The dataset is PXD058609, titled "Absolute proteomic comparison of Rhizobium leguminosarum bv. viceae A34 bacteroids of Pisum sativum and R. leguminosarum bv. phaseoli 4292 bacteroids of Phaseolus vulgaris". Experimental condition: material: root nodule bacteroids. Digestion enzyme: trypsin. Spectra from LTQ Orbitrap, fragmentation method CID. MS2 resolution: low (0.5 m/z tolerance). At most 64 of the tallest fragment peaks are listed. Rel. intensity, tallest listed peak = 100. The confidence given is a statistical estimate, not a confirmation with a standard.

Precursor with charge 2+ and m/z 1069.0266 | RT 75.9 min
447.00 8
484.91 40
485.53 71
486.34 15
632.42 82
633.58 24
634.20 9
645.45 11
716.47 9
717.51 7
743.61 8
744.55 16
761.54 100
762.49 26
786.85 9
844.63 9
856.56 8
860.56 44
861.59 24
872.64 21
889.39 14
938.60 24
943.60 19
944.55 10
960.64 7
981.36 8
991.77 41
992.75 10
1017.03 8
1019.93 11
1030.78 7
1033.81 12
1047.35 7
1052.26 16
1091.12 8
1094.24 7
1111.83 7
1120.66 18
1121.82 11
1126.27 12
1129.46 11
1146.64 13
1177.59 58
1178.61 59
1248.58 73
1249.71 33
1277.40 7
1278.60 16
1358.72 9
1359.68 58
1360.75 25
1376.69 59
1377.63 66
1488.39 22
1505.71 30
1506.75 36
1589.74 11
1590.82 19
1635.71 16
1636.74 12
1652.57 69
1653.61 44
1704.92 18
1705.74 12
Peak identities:
485.53 y(5)
632.42 y(6)
860.56 y(8)
991.77 y(9)
1120.66 y(10)
1177.59 y(11)
1248.58 y(12)
1376.69 y(13)
1589.74 y(15)
1704.92 y(16)
889.39 b(8)
960.64 b(9)
1146.64 b(11)
1277.40 b(12)
1505.71 b(14)
1652.57 b(15)
645.45 b(6)-NH3
872.64 b(8)-NH3
943.60 b(9)-NH3
1129.46 b(11)-NH3
1635.71 b(15)-NH3
744.55 b(7)-NH3 or y(7)-NH3
761.54 y(7) or b(7)
1358.72 b(13)-H2O or y(13)-H2O
1359.68 b(13)-NH3 or y(13)-NH3
486.34 y(5) isotope
633.58 y(6) isotope
861.59 y(8) isotope
944.55 b(9)-NH3 isotope
992.75 y(9) isotope
1121.82 y(10) isotope
1249.71 y(12) isotope
1636.74 b(15)-NH3 isotope
1653.61 b(15) isotope
1705.74 y(16) isotope
Call: VYGLDNVQAGEMVEFPGGVR, firm
Modified residues: none; Chemical formula: C94H145N25O30S; Share of listed intensity explained: 68%; Protein's organism: Rhizobium leguminosarum; Observed mass: 2136.039 Da